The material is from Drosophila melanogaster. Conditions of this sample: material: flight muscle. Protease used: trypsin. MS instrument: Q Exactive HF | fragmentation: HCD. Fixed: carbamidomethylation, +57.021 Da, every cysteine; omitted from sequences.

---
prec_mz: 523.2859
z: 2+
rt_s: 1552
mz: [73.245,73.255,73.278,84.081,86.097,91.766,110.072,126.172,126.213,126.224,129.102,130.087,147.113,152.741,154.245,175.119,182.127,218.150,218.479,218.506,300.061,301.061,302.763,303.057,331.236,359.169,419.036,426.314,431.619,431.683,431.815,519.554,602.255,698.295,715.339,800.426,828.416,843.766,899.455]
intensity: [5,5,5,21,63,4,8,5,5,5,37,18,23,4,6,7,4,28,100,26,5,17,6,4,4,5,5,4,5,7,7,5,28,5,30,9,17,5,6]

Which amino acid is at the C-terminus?
Lysine, written K.

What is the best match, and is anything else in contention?
- RSDNELIAK - confident, 99%

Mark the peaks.
84.081 [immonium K-NH3], 86.097 [immonium L/I], 129.102 [y1-H2O], 130.087 [y1-NH3], 147.113 [y1], 218.150 [y2], 331.236 [y3], 359.169 [b3], 602.255 [b5], 715.339 [b6], 800.426 [a7], 828.416 [b7], 899.455 [b8]

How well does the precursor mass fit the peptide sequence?
The calculated m/z equals 523.2855; accordingly, the error equals +0.8 ppm.

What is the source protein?
Glutamate synthase [NADH] (Glts, M9NFH8), residues 1314 to 1322 (other genes whose proteins hold it: 1).

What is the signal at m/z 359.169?
The ion at m/z 359.169 is b3, corresponding to the first 3 residues (RSD), charge 1+.

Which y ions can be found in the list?
y1, y2 and y3.